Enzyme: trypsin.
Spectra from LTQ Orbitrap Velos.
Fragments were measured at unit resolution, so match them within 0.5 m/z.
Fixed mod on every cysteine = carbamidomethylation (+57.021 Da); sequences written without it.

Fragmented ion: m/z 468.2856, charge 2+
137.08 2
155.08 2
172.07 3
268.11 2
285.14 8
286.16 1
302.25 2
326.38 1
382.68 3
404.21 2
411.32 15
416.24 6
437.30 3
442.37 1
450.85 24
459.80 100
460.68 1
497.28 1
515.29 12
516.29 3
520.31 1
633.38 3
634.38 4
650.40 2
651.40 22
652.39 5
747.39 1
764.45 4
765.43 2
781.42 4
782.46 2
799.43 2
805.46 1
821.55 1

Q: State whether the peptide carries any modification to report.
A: Yes, the peptide bears a heavy SILAC label on K4 and a heavy SILAC label on K8.

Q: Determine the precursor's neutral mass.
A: With 1.00728 as the proton mass, (m/z − 1.00728) × 2 = 934.557 Da.

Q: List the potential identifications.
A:
- NGIK[Label:13C(6)15N(2)]VNFK[Label:13C(6)15N(2)] [confident]

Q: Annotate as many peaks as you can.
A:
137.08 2 ?
155.08 2 ?
172.07 3 b2
268.11 2 b3-17
285.14 8 ?
286.16 1 ?
302.25 2 y2
326.38 1 ?
382.68 3 ?
404.21 2 ?
411.32 15 y7^2
416.24 6 y3
437.30 3 ?
442.37 1 ?
450.85 24 ?
459.80 100 ?
460.68 1 ?
497.28 1 ?
515.29 12 y4
516.29 3 y4 13C
520.31 1 b5
633.38 3 y5-18
634.38 4 ?
650.40 2 ?
651.40 22 y5
652.39 5 y5 13C
747.39 1 ?
764.45 4 ?
765.43 2 ?
781.42 4 b7
782.46 2 b7 13C
799.43 2 ?
805.46 1 ?
821.55 1 ?

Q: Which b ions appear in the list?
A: b2, b5 and b7.